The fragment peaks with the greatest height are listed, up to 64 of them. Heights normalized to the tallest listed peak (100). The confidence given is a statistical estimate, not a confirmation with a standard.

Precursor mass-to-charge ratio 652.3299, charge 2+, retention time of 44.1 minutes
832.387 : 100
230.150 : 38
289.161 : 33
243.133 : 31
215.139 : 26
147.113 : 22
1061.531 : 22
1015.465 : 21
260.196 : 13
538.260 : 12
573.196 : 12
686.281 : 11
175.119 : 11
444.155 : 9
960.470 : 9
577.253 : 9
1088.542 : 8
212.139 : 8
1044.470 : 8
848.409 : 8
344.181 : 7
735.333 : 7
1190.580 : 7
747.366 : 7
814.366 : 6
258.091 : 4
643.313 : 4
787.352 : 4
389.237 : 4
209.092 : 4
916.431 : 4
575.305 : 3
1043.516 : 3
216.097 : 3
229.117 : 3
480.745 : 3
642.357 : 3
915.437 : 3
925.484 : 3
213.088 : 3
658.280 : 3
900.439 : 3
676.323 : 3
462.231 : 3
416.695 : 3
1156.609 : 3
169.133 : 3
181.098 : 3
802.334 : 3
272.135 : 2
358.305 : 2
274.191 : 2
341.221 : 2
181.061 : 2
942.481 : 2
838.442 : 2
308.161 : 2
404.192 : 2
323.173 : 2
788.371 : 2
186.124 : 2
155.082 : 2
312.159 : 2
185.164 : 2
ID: IETKPC[Carbamidomethyl]GEELK
Posterior probability: 99%
Other contenders: none found
Modified residues: carbamidomethylation on C6 | Elemental formula: C55H94N14O20S | Precursor error: -2.8 ppm | Share of listed intensity explained: 65% | Backbone bonds with an ion: 9 of 10 | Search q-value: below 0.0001 | From protein: RNA 3'-terminal phosphate cyclase-like protein (RCL1, Q9Y2P8) | Organism: Homo sapiens | Observed mass: 1302.645 Da
Peak annotations: 147.113 y1; 212.139 internal TK-H2O; 215.139 a2; 230.150 internal TK; 243.133 b2; 258.091 internal PC[Carbamidomethyl]; 260.196 y2; 344.181 b3; 389.237 y3; 416.695 y7++; 444.155 internal PC[Carbamidomethyl]GE; 480.745 y8++; 573.196 internal PC[Carbamidomethyl]GEE; 575.305 y5; 686.281 internal PC[Carbamidomethyl]GEEL; 735.333 y6; 814.366 y7-H2O; 832.387 y7; 915.437 b8; 942.481 y8-H2O; 960.470 y8; 1043.516 y9-H2O; 1044.470 b9; 1061.531 y9; 1190.580 y10

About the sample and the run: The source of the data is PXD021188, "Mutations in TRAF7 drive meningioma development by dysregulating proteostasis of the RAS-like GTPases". In terms of species, the sample is from Homo sapiens. Experimental condition: material: primary meningeal cells; extract: tryptic digest, total proteome. The digestion used trypsin. The measurements were made on Q Exactive HF.